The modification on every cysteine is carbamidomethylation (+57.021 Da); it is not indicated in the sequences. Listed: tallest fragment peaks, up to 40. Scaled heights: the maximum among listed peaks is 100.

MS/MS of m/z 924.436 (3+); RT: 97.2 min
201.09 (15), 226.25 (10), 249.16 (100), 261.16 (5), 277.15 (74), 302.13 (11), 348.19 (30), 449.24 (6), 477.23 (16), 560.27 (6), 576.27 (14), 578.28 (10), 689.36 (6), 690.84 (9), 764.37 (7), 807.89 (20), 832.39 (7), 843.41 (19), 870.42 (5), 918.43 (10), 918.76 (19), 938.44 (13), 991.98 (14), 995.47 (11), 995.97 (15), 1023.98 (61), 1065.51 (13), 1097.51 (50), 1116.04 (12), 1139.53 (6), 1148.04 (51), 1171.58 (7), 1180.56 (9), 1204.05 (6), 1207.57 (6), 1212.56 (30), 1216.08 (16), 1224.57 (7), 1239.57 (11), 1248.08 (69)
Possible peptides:
* YLAETFGNW[Trp->Kynurenin]ASFRPQYM[Oxidation]IGSGNNK, probability 90%
Modified residues: oxidation to kynurenine on W9 and oxidation on M17
Formula: C124H179N33O38S
Theoretical neutral mass: 2770.2810 Da
Explained intensity: 97%
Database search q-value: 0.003
Fragment matches:
mz,ion
201.09,internal AE
249.16,a2
261.16,y2
277.15,b2
302.13,internal AET
348.19,b3
449.24,a4
477.23,b4
560.27,b5-H2O
576.27,y6
578.28,b5
689.36,y7
690.84,y12^2+
764.37,y13^2+
807.89,y14^2+
832.39,y22^3+
843.41,y15^2+
918.43,parent-H2O^3+
918.76,parent-NH3^3+
938.44,y16^2+
991.98,y18-CH4SO^2+
995.47,y17^2+
995.97,y17^2+ iso1
1023.98,y18^2+
1065.51,y19-CH4SO^2+
1097.51,y19^2+
1116.04,y20-CH4SO^2+
1139.53,b10-H2O
1148.04,y20^2+
1180.56,y21-CH4SO^2+
1204.05,y21-NH3^2+
1212.56,y21^2+
1216.08,y22-CH4SO^2+
1224.57,y11
1239.57,y22-NH3^2+
1248.08,y22^2+

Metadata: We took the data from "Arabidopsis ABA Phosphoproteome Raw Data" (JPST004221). Sample origin: Arabidopsis thaliana. Conditions of this sample: strain: Col-0; genotype: wild type; material: shoot; treatment: abscisic acid (ABA); dose: 50 µM; time: 90 min; extract: phosphopeptide enrichment (HAMMOC). Digestion of the proteins employed trypsin. Instrument = Q Exactive; fragmentation = HCD.